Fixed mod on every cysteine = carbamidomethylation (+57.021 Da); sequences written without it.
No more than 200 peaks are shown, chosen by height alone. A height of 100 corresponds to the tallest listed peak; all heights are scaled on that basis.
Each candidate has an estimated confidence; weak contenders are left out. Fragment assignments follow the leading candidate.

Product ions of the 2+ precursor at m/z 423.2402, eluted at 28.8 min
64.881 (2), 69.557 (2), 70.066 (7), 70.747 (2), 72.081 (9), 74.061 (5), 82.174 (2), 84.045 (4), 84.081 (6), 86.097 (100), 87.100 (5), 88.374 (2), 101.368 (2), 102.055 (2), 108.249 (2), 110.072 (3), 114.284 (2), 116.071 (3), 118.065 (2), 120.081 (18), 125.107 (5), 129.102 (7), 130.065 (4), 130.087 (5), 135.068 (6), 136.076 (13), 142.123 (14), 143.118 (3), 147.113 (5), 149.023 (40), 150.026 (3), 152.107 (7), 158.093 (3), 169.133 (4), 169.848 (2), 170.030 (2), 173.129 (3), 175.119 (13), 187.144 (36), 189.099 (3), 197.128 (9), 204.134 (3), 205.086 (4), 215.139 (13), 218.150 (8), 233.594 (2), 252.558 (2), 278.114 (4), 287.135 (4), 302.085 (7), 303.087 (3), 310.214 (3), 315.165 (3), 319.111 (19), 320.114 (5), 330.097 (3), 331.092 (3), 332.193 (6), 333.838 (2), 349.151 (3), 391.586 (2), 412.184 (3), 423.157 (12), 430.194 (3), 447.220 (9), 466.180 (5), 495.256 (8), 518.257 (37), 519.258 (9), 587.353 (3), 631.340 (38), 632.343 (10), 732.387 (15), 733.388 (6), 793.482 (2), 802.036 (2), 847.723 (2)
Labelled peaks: 74.061 [imm(T)], 84.045 [imm(E-H2O)], 86.097 [imm(L/I)], 87.100 [imm(L/I) 13C], 102.055 [imm(E)], 158.093 [y1-NH3], 175.119 [y1], 187.144 [a2], 197.128 [b2-H2O], 215.139 [b2], 287.135 [y2-NH3], 310.214 [b3-H2O], 430.194 [y3-NH3], 447.220 [y3], 518.257 [y4], 519.258 [y4 13C], 631.340 [y5], 632.343 [y5 13C], 732.387 [y6], 733.388 [y6 13C]
Leading candidate: LTIAE(me)ER [likely, 80%] / LTIAEE(me)R [unlikely, 5%]
Positional isomers that this scan does not fully resolve.
Precursor neutral mass: 844.466 Da

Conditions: Organism of origin: Homo sapiens. The peptides come from proteins digested with trypsin. Instrument used: Q Exactive HF. Fragmentation used: HCD.